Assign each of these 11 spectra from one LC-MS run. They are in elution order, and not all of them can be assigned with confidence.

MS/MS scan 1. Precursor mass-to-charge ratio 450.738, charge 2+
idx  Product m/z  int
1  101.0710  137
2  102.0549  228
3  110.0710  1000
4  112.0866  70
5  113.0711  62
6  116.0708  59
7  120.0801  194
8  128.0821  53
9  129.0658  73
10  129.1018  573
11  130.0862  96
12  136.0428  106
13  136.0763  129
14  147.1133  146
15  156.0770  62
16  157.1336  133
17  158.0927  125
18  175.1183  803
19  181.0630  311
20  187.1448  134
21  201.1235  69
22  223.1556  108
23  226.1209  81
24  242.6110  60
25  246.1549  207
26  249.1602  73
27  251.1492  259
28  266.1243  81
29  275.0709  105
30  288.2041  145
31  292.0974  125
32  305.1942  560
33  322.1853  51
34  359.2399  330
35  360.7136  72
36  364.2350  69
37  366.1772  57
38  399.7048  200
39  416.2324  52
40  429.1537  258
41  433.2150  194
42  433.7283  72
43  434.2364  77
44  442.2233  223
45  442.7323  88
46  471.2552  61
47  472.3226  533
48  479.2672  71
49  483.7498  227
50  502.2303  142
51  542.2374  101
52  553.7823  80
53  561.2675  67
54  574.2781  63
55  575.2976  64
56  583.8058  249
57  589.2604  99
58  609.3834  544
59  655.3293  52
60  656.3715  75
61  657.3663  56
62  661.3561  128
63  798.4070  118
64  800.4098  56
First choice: M(diox)QHLIAR
Est. probability: 85%
Modifications: dioxidation on M1
Theoretical neutral mass: 899.4647 Da
Matched intensity: 53%
Neutral mass: 899.461 Da
Fragment assignments: immonium Q = 101.0710, immonium H = 110.0710, immonium R-NH3 = 112.0866, a(1) = 136.0428, y(1)-NH3 = 158.0927, y(1) = 175.1183, internal-HL-CO = 223.1556, y(2) = 246.1549, internal-HL = 251.1492, internal-QH = 266.1243, b(2)-NH3 = 275.0709, b(2) = 292.0974, y(5)++ = 305.1942, y(3) = 359.2399, y(6)-NH3++ = 360.7136, internal-HLI = 364.2350, b(3) = 429.1537, parent-NH3++ = 442.2233, y(4) = 472.3226, b(4) = 542.2374, y(5) = 609.3834

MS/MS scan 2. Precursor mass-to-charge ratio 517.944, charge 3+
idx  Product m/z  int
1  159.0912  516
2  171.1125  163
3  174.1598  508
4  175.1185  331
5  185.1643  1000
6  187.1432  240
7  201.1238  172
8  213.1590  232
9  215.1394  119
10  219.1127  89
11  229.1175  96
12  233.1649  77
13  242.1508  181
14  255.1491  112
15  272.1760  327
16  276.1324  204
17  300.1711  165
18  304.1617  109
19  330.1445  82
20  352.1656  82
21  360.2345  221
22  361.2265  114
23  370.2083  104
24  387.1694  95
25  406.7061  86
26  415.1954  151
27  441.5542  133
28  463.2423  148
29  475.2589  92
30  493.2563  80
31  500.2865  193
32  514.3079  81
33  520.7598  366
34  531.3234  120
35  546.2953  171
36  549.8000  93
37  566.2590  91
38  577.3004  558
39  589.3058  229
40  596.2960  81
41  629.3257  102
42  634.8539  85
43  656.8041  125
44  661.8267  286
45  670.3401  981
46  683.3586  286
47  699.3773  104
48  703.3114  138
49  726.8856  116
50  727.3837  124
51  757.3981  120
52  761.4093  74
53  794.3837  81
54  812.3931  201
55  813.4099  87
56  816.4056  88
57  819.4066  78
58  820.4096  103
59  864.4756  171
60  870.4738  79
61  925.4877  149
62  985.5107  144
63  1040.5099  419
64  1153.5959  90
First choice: VIWLDIEHADGKR
Est. probability: 99%
Modifications: none
Theoretical neutral mass: 1550.8205 Da
Matched intensity: 60%
Neutral mass: 1550.810 Da
Fragment assignments: immonium W = 159.0912, y(1) = 175.1185, a(2) = 185.1643, internal-LD-CO = 201.1238, b(2) = 213.1590, internal-LD = 229.1175, internal-IW-CO = 272.1760, internal-IW = 300.1711, y(3) = 360.2345, y(7)++ = 406.7061, internal-WLD = 415.1954, y(8)++ = 463.2423, y(4) = 475.2589, y(9)++ = 520.7598, y(5) = 546.2953, y(10)++ = 577.3004, y(11)-NH3++ = 661.8267, y(11)++ = 670.3401, y(6) = 683.3586, y(12)++ = 726.8856, y(12)++ isotope = 727.3837, y(7)-H2O = 794.3837, y(7) = 812.3931, y(8) = 925.4877, y(9) = 1040.5099, y(10) = 1153.5959

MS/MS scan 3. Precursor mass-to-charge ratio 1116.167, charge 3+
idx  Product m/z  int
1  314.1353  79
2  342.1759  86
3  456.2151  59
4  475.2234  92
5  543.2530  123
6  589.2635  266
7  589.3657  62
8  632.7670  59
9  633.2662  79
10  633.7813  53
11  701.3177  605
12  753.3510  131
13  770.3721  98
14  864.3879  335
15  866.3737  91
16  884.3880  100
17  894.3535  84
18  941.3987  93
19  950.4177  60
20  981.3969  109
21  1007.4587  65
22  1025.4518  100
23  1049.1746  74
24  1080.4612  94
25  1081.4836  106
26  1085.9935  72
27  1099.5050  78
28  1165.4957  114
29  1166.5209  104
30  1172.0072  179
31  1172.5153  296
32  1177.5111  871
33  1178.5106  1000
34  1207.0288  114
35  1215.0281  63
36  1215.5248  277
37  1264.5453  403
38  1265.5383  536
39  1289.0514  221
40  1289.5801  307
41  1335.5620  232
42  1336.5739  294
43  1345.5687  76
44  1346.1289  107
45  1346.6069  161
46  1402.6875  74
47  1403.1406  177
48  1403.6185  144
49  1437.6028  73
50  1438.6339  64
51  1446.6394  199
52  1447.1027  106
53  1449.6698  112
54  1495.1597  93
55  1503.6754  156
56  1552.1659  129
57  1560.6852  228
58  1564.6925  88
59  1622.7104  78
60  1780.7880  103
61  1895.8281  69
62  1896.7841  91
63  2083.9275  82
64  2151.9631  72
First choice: NLNNSNLFSPVN(deam)HDSEDLASPSEYPENGER
Est. probability: 50%
Neutral mass: 3345.479 Da
Fragment assignments: internal-PSE = 314.1353, b(3) = 342.1759, b(4) = 456.2151, y(4) = 475.2234, b(5) = 543.2530, y(10)++ = 589.2635, y(11)++ = 632.7670, y(11)++ isotope = 633.2662, y(6) = 701.3177, b(7)-NH3 = 753.3510, b(7) = 770.3721, y(7) = 864.3879, b(17)-NH3++ = 941.3987, y(9) = 1080.4612, y(21)++ = 1172.0072, y(21)++ isotope = 1172.5153, y(10) = 1177.5111, y(10) isotope = 1178.5106, y(22)-NH3++ = 1207.0288, y(22)++ = 1215.5248, y(11) = 1264.5453, y(11) isotope = 1265.5383, y(23)++ = 1289.0514, y(12) = 1335.5620, y(24)-H2O++ = 1336.5739, y(26)-NH3++ = 1437.6028, b(20)-H2O = 2151.9631

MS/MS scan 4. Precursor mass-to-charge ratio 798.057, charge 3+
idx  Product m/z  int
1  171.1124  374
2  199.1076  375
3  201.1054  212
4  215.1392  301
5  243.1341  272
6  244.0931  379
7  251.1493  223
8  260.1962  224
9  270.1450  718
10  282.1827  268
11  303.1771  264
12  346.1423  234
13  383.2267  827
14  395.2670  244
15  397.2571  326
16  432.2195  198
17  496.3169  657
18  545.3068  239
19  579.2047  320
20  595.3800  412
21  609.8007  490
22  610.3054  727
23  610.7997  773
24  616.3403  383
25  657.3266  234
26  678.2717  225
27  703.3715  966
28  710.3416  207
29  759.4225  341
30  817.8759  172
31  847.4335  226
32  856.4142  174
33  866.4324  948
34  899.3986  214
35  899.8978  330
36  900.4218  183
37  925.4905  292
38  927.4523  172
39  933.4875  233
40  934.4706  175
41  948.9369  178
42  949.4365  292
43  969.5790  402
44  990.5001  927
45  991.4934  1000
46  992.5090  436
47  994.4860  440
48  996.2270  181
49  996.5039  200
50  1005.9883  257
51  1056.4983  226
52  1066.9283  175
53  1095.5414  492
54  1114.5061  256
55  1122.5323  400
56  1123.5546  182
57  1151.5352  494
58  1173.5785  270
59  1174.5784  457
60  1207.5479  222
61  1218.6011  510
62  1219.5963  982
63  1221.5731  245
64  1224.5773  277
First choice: TPALIVYGDQ(deam)DPMGSSSFQHLK
Est. probability: 35%
Alternative assignments: TPALIVYGDQDPMGSSSFQ(deam)HLK (30%); TPALIVYGDQDPMGSSSFQHLK selected as M+1 (25%)
Neutral mass: 2391.149 Da
Fragment assignments under the best match: a(2) = 171.1124, b(2) = 199.1076, y(2) = 260.1962, b(3) = 270.1450, internal-PAL = 282.1827, b(4) = 383.2267, internal-PALI = 395.2670, y(3) = 397.2571, b(5) = 496.3169, b(6) = 595.3800, y(11)++ = 609.8007, y(11)++ isotope = 610.3054, y(6) = 759.4225, y(16)++ = 899.3986, y(16)++ isotope = 899.8978, y(8) = 933.4875, y(17)++ = 948.9369, y(17)++ isotope = 949.4365, y(9) = 990.5001, b(21)-H2O++ = 1114.5061, b(11) = 1174.5784, y(11) = 1218.6011

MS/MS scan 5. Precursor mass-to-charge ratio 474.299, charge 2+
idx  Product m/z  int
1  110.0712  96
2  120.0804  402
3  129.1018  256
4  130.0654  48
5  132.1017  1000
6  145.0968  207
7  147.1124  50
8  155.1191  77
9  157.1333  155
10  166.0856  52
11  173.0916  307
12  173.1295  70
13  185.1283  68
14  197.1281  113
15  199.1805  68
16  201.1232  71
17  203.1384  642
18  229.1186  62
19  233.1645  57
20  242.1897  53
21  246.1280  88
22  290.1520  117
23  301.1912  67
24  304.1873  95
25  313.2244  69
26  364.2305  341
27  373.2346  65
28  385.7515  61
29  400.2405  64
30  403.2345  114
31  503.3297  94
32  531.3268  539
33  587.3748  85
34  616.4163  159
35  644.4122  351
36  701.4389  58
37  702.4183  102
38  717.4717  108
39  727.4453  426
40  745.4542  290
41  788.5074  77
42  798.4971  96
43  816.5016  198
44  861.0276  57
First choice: KIAFAITAI
Est. probability: 99%
Modifications: none
Theoretical neutral mass: 946.5852 Da
Matched intensity: 75%
Neutral mass: 946.583 Da
Fragment assignments: immonium F = 120.0804, y(1) = 132.1017, internal-TA-CO = 145.0968, internal-TA = 173.0916, y(2)-H2O = 185.1283, y(2) = 203.1384, b(2) = 242.1897, internal-AFA = 290.1520, y(3) = 304.1873, b(3) = 313.2244, b(7)-H2O++ = 364.2305, b(7)++ = 373.2346, b(8)-NH3++ = 400.2405, internal-IAFA = 403.2345, b(5) = 531.3268, a(6) = 616.4163, b(6) = 644.4122, b(7)-H2O = 727.4453, b(7) = 745.4542, a(8) = 788.5074, b(8)-H2O = 798.4971, b(8) = 816.5016

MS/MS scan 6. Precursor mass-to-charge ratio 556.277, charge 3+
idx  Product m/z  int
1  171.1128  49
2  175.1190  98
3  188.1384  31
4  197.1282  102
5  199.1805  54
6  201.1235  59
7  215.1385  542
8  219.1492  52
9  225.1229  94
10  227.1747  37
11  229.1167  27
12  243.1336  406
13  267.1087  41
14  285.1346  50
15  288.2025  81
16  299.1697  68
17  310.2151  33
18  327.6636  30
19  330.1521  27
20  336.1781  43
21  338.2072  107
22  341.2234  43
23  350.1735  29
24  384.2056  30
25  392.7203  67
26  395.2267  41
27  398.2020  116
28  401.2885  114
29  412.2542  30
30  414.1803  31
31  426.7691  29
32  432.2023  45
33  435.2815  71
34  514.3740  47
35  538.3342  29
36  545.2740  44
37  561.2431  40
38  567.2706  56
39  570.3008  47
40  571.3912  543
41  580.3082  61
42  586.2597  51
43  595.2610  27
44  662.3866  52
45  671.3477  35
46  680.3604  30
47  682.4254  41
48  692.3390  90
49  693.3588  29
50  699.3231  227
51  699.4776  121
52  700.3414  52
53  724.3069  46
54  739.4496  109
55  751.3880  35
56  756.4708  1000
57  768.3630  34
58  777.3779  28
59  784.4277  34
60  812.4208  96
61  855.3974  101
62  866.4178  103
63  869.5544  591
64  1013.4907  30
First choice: IGRDQELYFFHEL
Est. probability: 99%
Modifications: none
Theoretical neutral mass: 1665.8151 Da
Matched intensity: 17%
Neutral mass: 1665.809 Da
Fragment assignments: b(2) = 171.1128, y(2)-H2O = 243.1336, b(6)++ = 350.1735, y(3) = 398.2020, y(4) = 545.2740, b(5) = 570.3008, y(5) = 692.3390, b(12)++ = 768.3630, y(12)++ = 777.3779, a(7) = 784.4277, b(7) = 812.4208, y(6) = 855.3974

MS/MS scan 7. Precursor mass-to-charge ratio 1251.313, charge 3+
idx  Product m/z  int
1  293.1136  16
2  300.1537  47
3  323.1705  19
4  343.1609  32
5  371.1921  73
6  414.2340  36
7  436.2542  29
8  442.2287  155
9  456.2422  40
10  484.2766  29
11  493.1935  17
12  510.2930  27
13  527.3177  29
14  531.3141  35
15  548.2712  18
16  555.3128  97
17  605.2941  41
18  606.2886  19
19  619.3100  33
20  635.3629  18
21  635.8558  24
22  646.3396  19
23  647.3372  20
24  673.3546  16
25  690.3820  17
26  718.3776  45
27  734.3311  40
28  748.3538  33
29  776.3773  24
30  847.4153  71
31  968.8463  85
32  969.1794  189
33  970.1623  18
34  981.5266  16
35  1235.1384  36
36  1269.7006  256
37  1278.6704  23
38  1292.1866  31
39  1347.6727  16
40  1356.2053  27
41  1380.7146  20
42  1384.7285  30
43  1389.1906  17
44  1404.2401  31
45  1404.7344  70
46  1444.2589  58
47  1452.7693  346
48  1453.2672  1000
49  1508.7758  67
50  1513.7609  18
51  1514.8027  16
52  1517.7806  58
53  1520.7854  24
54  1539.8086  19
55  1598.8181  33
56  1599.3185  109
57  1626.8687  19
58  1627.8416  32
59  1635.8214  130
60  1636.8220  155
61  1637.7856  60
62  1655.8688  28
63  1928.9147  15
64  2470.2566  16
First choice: AEVAAIYEPPQIGTQN(deam)SLELLEDPKAEVVDEIAAK
Est. probability: 45%
Alternative assignments: AEVAAIYEPPQIGTQ(deam)NSLELLEDPKAEVVDEIAAK (20%); AEVAAIYEPPQ(deam)IGTQNSLELLEDPKAEVVDEIAAK (15%)
These differ only in where the modification sits.
Neutral mass: 3750.917 Da
Fragment assignments under the best match: internal-YE = 293.1136, b(3) = 300.1537, internal-PPQ = 323.1705, b(4) = 371.1921, y(8)-NH3++ = 414.2340, internal-PPQI = 436.2542, b(5) = 442.2287, a(6) = 527.3177, y(5) = 531.3141, b(6) = 555.3128, y(12)++ = 635.3629, y(6) = 646.3396, a(7) = 690.3820, b(7) = 718.3776, b(8) = 847.4153, y(12) = 1269.7006, y(24)++ = 1292.1866, y(25)-NH3++ = 1347.6727, y(25)++ = 1356.2053, y(13) = 1384.7285, y(26)++ = 1404.7344, y(27)-H2O++ = 1444.2589, y(27)++ = 1453.2672, y(28)-H2O++ = 1508.7758, y(14) = 1513.7609, y(28)++ = 1517.7806, y(29)++ = 1599.3185, y(15) = 1626.8687, y(30)++ = 1655.8688, y(23) = 2470.2566

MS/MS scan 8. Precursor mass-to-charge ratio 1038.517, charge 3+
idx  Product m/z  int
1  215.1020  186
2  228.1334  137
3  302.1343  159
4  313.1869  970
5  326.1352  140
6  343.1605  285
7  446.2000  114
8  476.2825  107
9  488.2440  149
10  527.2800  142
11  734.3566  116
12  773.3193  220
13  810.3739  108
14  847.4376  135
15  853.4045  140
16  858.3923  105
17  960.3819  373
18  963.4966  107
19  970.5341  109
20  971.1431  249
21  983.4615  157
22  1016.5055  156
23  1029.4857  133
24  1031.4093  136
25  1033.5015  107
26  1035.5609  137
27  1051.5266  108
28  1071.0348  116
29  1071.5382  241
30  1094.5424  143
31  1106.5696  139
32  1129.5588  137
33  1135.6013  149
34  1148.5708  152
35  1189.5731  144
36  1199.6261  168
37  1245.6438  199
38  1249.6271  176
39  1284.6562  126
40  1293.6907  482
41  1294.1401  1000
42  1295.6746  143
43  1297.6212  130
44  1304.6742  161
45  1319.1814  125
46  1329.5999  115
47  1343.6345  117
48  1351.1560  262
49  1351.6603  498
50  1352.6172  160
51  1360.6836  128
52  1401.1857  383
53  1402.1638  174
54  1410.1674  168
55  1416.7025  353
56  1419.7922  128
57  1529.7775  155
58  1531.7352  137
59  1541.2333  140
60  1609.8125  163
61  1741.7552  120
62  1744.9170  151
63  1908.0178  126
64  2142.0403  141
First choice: AIQVDPN(deam)YAYAYTLLGHEFVLTEELDK
Est. probability: 80%
Neutral mass: 3112.529 Da
Fragment assignments: b(3) = 313.1869, internal-QVD = 343.1605, b(5) = 527.2800, y(6) = 734.3566, y(7) = 847.4376, y(18)++ = 1071.0348, y(18)++ isotope = 1071.5382, y(19)++ = 1106.5696, b(11)-H2O = 1189.5731, y(22)++ = 1294.1401, y(23)++ = 1351.6603, b(12)-H2O = 1352.6172, y(24)++ = 1401.1857, y(12) = 1416.7025, y(13) = 1529.7775

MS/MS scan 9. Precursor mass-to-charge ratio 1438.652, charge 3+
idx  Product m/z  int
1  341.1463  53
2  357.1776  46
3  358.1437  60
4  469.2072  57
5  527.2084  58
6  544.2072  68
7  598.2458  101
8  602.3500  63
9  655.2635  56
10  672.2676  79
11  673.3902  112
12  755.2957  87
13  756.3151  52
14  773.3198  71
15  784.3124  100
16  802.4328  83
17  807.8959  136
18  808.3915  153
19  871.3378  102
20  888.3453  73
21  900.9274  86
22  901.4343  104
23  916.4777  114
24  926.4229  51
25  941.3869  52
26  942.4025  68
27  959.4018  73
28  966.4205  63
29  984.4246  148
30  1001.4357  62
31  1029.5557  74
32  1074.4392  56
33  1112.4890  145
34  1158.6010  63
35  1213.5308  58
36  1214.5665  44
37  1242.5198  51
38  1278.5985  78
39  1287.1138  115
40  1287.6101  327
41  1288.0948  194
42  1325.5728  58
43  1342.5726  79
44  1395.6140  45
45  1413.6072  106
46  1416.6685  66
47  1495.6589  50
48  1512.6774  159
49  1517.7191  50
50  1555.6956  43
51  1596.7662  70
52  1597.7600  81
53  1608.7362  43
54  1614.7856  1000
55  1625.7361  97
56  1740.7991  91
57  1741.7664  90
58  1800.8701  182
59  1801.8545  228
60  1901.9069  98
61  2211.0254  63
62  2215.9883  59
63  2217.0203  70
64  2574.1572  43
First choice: ADPDQQESLQTEAVLDPMEGEQTWPTEEELNEANDLLK selected as M+1
Est. probability: 65%
Alternative assignments: ADPDQQESLQTEAVLDPMEGEQ(deam)TWPTEEELNEANDLLK (20%)
Either deamidation, or the instrument picked a heavier isotope.
Neutral mass: 4312.934 Da (M+1 peak)
Fragment assignments under the best match: internal-PDQ = 341.1463, internal-ELN = 357.1776, internal-PME = 358.1437, b(5) = 527.2084, internal-PMEGE = 544.2072, internal-PDQQE = 598.2458, y(5) = 602.3500, b(6) = 655.2635, internal-PMEGEQ = 672.2676, y(6) = 673.3902, a(7) = 756.3151, b(7) = 784.3124, y(7) = 802.4328, y(14)++ = 807.8959, y(14)++ isotope = 808.3915, b(8) = 871.3378, y(15)++ = 900.9274, y(15)++ isotope = 901.4343, y(8) = 916.4777, b(9)-H2O = 966.4205, b(9) = 984.4246, y(9) = 1029.5557, b(10) = 1112.4890, y(10) = 1158.6010, b(11) = 1213.5308, y(22)-NH3++ = 1278.5985, y(22)++ = 1287.1138, y(22)++ isotope = 1287.6101, b(12)-NH3 = 1325.5728, b(12) = 1342.5726, b(13)-H2O = 1395.6140, b(13) = 1413.6072, y(12) = 1416.6685, b(14)-NH3 = 1495.6589, b(14) = 1512.6774, y(13) = 1517.7191, y(14)-H2O = 1596.7662, y(14)-NH3 = 1597.7600, b(15)-NH3 = 1608.7362, y(14) = 1614.7856, b(15) = 1625.7361, b(16) = 1740.7991, y(15) = 1800.8701, y(16) = 1901.9069

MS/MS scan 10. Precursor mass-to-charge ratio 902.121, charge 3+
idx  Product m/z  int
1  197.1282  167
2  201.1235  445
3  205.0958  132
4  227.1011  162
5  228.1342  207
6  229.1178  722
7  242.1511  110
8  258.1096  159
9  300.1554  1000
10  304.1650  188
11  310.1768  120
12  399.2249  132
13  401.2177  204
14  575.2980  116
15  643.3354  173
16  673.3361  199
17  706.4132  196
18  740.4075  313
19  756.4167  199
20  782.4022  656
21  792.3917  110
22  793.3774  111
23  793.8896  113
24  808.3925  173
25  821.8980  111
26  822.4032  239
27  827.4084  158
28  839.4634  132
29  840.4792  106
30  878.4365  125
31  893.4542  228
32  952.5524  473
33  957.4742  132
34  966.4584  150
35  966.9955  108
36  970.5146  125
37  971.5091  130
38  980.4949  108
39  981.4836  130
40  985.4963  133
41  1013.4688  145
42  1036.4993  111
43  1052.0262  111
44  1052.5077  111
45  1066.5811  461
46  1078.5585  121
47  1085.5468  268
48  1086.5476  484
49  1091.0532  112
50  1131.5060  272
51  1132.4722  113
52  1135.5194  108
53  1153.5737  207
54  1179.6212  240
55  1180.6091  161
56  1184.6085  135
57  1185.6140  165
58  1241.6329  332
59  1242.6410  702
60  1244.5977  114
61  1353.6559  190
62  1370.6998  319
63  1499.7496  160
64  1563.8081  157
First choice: QLWFPSNYVEEMINPVILEPER selected as M+1
Est. probability: 85%
Modifications: none
Theoretical neutral mass: 2702.3414 Da
Matched intensity: 15%
Neutral mass: 2703.341 Da (M+1 peak)
Fragment assignments: b(2) = 242.1511, y(2) = 304.1650, y(3) = 401.2177, b(4) = 575.2980, y(5) = 643.3354, y(6) = 756.4167, y(8) = 952.5524, b(8) = 1036.4993, y(9) = 1066.5811

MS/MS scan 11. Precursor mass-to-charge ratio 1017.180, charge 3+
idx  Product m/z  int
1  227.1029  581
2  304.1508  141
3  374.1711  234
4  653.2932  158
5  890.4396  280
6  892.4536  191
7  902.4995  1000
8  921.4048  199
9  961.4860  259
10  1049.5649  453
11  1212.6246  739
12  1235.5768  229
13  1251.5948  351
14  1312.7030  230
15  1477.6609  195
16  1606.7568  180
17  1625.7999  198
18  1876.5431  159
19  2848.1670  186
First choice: YDFNLEGVVDVPEFLVYFPLLTEMAK selected as M+1
Est. probability: 60%
Neutral mass: 3048.518 Da (M+1 peak)
Fragment assignments: internal-PE = 227.1029, internal-PEF = 374.1711, b(5) = 653.2932, y(8) = 902.4995, b(8)-NH3 = 921.4048, y(9) = 1049.5649, y(10) = 1212.6246, b(11) = 1251.5948, b(13) = 1477.6609, b(14)-H2O = 1606.7568

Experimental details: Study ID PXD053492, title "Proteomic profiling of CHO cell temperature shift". Organism of origin: Cricetulus griseus. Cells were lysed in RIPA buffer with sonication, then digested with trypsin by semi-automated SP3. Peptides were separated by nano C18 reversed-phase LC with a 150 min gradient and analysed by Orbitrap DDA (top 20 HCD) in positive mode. The sample: strain: CHO-K1 (monoclonal antibody producing); material: cells; medium: SFM-II; treatment: 37 °C (no shift). Proteins were digested with trypsin. Measured on Orbitrap Eclipse (HCD).